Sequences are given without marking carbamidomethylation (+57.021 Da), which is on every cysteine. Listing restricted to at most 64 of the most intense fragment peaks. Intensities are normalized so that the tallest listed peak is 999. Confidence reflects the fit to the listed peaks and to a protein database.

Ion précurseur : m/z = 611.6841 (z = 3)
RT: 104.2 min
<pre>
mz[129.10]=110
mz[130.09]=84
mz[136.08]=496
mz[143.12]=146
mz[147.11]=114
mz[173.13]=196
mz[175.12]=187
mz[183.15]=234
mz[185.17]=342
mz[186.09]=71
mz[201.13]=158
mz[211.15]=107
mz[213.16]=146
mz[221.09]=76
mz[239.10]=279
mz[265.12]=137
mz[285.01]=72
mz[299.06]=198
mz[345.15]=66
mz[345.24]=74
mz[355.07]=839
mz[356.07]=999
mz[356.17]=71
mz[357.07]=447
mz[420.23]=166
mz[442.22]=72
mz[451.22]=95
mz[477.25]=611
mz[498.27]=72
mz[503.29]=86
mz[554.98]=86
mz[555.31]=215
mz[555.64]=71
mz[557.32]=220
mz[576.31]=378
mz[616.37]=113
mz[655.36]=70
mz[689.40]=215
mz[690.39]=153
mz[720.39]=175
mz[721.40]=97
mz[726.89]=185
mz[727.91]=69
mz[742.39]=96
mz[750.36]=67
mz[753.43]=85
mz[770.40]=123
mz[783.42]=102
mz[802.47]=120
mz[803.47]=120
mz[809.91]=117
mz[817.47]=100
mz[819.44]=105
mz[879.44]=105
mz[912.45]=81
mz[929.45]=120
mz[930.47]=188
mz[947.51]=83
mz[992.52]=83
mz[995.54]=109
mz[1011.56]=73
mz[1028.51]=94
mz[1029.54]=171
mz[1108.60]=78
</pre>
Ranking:
* GIPLCALINQHLSGLAR (prob. 85%)
* other (prob. 15%)
Mods: only the fixed ones | Calculated mass: 1832.0091 Da | Explained intensity: 11% | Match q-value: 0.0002 | Source protein: Phosducin-like protein 3 (PDCL3, Q9H2J4) | Position in protein: 123-139 | Specificity: one end was not made by the enzyme
Ions assigned:
a2	143.12
y1	175.12
y9²⁺	498.27
y5	503.29
y6	616.37
y13²⁺	726.89
y7	753.43
y14²⁺	783.42
y9	995.54
y10	1108.60

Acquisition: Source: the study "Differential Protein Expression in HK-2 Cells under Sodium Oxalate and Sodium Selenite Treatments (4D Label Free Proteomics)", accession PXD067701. Origin (species): Homo sapiens. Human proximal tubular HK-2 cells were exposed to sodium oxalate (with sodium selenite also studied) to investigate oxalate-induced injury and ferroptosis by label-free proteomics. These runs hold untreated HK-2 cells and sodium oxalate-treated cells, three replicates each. Conditions of this sample: strain: HK-2; material: cells. Proteins were proteolysed with trypsin. Instrument used: Q Exactive. Fragmentation used: HCD.